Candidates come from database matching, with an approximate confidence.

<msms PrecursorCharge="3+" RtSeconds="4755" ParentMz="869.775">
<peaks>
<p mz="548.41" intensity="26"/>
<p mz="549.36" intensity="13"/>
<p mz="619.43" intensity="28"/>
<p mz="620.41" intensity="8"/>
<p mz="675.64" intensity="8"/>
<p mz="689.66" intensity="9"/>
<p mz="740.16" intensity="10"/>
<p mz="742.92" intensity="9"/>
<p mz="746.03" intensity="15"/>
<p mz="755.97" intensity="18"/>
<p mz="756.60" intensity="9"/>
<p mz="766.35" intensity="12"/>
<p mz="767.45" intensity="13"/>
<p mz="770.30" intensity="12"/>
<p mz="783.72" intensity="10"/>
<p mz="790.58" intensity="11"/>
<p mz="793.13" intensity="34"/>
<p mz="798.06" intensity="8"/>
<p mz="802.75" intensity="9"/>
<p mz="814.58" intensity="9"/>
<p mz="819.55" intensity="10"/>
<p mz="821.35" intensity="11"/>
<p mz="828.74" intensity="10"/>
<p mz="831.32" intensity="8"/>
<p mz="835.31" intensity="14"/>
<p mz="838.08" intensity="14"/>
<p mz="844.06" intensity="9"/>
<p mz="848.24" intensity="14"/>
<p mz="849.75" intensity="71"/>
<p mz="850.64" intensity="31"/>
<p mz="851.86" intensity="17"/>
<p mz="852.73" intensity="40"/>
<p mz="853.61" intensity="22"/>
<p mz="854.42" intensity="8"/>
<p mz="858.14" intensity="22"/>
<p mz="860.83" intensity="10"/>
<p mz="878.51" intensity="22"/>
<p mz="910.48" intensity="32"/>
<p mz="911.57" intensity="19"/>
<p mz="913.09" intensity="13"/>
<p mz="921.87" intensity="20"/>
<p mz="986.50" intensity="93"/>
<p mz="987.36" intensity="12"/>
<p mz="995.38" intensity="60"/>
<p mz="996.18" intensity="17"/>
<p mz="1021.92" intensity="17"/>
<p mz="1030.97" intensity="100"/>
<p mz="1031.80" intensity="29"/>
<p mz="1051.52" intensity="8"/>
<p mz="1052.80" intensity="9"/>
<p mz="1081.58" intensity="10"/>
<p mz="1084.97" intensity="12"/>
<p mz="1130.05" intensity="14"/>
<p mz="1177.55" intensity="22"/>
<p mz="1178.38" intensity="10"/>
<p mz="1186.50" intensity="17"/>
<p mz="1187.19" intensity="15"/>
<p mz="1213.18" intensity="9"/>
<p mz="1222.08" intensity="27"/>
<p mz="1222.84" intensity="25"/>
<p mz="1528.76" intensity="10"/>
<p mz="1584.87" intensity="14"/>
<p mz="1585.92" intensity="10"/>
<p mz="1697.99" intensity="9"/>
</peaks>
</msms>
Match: VAVTGFITDFFDTLGIGSFAPTIAM[+15.9949]
Est. probability: 0.90
Modified residues: oxidation on M25
Chemical formula: C122H183N25O36S
Matched intensity: 50%
Bonds covered: 9 of 24
Neutral mass: 2606.303 Da
Order not fixed by the main ion series: V1-F10, F11-G15, G17-S18, P21-T22
Assigned peaks:
  1030.97 b20²⁺
  986.50 b19-H2O²⁺
  849.75 b16²⁺
  995.38 b19²⁺
  793.13 b15²⁺
  910.48 y9
  619.43 y6
  1222.08 b24²⁺
  548.41 y5
  921.87 b18²⁺
  911.57 y9 iso1
  1186.50 b23²⁺
  1584.87 b15
  1130.05 b22²⁺
  549.36 y5 iso1
  766.35 y7
  1585.92 b15 iso1
  1697.99 b16
  1051.52 b10
  620.41 y6 iso1

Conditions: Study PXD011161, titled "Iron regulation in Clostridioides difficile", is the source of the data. Sample species: Clostridioides difficile 050-P50-2011. Experimental condition: material: cells (cytoplasmic proteome); genotype: wild type; treatment: high iron; dose: 15 µM iron; time: exponential growth phase; medium: Clostridium difficile minimal medium (CDMM). The protease used was trypsin. The instrument was LTQ Orbitrap Elite, and the fragmentation method was CID. Fragment tolerance: 0.5 m/z.